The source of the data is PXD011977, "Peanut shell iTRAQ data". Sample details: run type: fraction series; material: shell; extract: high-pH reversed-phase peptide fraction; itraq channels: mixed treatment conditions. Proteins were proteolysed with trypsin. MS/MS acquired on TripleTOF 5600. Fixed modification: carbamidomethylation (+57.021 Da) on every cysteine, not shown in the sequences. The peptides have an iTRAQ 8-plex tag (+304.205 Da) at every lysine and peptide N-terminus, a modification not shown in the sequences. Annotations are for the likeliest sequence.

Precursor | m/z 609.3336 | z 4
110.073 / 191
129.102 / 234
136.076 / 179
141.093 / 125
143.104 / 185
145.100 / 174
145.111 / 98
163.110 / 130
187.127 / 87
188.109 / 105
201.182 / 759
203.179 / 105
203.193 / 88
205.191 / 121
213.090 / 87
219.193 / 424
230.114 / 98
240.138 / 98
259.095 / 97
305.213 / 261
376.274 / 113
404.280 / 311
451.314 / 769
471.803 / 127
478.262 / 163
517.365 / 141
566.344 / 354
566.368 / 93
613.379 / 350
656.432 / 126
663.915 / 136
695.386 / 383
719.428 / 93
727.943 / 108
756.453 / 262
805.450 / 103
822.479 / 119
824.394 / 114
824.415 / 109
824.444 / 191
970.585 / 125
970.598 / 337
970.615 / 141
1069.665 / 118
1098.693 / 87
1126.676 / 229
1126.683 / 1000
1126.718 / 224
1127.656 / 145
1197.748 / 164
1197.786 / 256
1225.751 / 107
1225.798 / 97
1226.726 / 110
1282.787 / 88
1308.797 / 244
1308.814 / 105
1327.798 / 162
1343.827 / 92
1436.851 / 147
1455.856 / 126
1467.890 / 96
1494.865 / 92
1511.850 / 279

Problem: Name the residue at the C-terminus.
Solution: The residue is lysine (K).

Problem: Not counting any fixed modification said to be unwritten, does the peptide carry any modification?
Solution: No.

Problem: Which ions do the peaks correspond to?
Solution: 1126.683 b8, 451.314 y1, 695.386 y3, 566.344 y2, 613.379 b9^2+, 970.598 b6, 404.280 b1, 756.453 b12^2+, 305.213 cleaved tag, 1308.797 b10-H2O, 824.444 y4, 1436.851 b11-H2O, 517.365 b2, 663.915 b10^2+, 656.432 b3-NH3, 1069.665 b7, 824.415 y13-NH3^2+, 727.943 b11^2+, 1225.751 b9, 230.114 internal-TQ, 719.428 b11-NH3^2+, 1494.865 b12-NH3, 1098.693 a8

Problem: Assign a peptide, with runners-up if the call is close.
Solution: VIRPAEVGVTQGVEEDK (0.99)

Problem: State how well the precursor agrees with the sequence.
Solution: By calculation the m/z is 609.3495, which means an error of -26.1 ppm.

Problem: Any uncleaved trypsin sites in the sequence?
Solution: The peptide contains none.

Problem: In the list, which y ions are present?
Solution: y1, y2, y3 and y4.

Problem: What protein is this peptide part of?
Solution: GrpE protein homolog (Ahy_A07g031245, A0A445C3C5), residues 1024 to 1040.